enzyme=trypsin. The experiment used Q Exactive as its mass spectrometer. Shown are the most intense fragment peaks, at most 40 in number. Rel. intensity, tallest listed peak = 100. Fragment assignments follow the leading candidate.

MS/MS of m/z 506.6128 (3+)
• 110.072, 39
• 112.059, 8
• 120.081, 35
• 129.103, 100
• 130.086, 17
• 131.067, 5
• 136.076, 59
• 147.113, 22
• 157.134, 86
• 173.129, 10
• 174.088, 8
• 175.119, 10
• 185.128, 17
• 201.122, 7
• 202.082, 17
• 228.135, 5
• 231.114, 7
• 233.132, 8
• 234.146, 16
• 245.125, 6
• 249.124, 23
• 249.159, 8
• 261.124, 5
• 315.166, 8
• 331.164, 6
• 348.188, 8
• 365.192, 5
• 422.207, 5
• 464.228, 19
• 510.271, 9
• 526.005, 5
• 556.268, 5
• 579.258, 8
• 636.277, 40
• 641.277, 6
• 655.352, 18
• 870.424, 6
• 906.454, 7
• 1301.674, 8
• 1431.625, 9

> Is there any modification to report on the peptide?
No, none to report.

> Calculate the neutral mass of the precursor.
It comes to 1516.817 Da, via (m/z − 1.00728) × 3.

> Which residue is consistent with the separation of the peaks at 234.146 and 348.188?
A difference of 114.042 is observed; it matches asparagine (N), residue mass 114.043.

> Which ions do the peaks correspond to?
{"147.113": "y1 +K", "234.146": "y2 +S", "348.188": "y3 +N", "655.352": "y6 +HAV", "906.454": "y8 +NH", "510.271": "y9 2+ +L", "185.128": "b2 +AL", "129.103": "y1-H2O", "130.086": "y1-NH3", "331.164": "y3-NH3", "157.134": "a2", "315.166": "int(LNS)", "365.192": "int(LNH)", "110.072": "imm H"}

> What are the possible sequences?
ALNSILNHHAVNSK
Estimated confidence: 99%
Lower-ranked matches: none close

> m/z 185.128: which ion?
The peak at m/z 185.128 is assigned to b2, which represents the first 2 residues (AL), charge 1+.

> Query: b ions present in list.
b2.